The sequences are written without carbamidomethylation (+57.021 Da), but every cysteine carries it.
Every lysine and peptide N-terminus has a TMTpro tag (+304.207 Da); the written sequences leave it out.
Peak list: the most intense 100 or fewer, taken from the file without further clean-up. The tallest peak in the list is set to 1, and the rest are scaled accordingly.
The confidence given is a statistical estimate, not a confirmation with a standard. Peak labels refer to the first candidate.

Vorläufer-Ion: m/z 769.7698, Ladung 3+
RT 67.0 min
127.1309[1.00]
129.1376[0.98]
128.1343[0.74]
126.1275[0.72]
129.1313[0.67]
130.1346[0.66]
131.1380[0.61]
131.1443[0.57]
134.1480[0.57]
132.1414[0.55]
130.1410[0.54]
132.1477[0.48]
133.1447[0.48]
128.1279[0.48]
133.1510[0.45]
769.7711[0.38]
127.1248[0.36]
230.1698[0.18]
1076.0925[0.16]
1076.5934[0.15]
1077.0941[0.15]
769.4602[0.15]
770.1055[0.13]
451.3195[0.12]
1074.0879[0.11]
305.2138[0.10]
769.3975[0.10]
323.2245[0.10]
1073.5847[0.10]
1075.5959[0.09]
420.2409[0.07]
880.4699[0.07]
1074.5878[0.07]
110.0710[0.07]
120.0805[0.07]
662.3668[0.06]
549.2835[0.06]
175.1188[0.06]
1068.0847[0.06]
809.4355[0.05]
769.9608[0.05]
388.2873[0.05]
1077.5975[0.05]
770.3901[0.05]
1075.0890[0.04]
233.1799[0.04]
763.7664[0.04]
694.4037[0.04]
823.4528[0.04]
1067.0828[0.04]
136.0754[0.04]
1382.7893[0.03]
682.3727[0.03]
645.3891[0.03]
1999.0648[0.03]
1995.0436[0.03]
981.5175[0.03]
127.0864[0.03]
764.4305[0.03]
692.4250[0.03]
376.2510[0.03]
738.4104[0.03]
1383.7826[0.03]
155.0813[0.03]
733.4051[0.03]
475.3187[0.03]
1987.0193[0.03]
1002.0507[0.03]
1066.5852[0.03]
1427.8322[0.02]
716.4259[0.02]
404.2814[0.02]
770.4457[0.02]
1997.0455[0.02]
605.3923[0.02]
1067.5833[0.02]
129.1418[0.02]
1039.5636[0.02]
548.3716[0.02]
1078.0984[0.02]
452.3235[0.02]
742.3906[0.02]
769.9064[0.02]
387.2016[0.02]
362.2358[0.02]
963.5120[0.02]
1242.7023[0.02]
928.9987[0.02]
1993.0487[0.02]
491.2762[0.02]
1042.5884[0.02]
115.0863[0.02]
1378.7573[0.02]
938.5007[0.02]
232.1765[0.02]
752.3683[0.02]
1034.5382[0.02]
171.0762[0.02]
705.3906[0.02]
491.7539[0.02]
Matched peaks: 451.3195 -> y1 | 694.4037 -> y3 | 823.4528 -> y4 | 1427.8322 -> y7 | 420.2409 -> b1 | 549.2835 -> b2 | 662.3668 -> b3 | 809.4355 -> b4 | 880.4699 -> b5 | 981.5175 -> b6 | 928.9987 -> b11^2 | 963.5120 -> b6-H2O | 1034.5382 -> b7-H2O | 763.7664 -> prec-H2O^3 | 769.7711 -> prec^3 | 605.3923 -> internal TAK | 120.0805 -> Imm-F | 305.2138 -> whole tag | 126.1275 -> reporter ion | 127.1248 -> reporter ion | 127.1309 -> reporter ion | 128.1279 -> reporter ion | 128.1343 -> reporter ion | 129.1313 -> reporter ion | 129.1376 -> reporter ion | 129.1418 -> reporter ion | 130.1346 -> reporter ion | 130.1410 -> reporter ion | 131.1380 -> reporter ion | 131.1443 -> reporter ion | 132.1414 -> reporter ion | 132.1477 -> reporter ion | 133.1447 -> reporter ion | 133.1510 -> reporter ion | 134.1480 -> reporter ion | 452.3235 -> y1 M+1 | 770.1055 -> prec^3 M+1 | 770.4457 -> prec^3 M+2
Top hit: DEIFATAKENEK
Estimated probability: 0.99
Modifications: only the fixed ones
Monoisotopic mass: 2306.2940 Da
Matched intensity: 80%
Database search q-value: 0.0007
From protein: Myosin-11 (MYH11, P35749)
Protein's organism: Homo sapiens
Observed mass: 2306.288 Da

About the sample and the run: Organism(s): Homo sapiens. Digestion protease: trypsin. Acquisition: HCD on Orbitrap Exploris 480.